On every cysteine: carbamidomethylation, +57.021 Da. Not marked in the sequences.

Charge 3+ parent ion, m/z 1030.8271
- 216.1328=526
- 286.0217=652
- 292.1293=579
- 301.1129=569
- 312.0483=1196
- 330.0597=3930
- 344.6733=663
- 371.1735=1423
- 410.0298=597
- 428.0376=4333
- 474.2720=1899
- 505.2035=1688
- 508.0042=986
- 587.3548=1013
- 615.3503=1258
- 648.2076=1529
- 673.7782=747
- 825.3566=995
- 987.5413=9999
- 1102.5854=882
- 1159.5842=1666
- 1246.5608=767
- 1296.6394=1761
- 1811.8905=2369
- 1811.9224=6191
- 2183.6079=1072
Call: GFDNACPISGFIPAAEFHGDPQNTSLSLK
Estimated confidence: 60%
Observed mass: 3089.459 Da
Annotation:
292.1293	a3
301.1129	internal-DNA
371.1735	internal-CPI
505.2035	b5
615.3503	internal-PISGFI
648.2076	b6-NH3
987.5413	y9
1102.5854	y10
1159.5842	y11
1296.6394	y12
1811.8905	y17

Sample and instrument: Digestion protease: trypsin.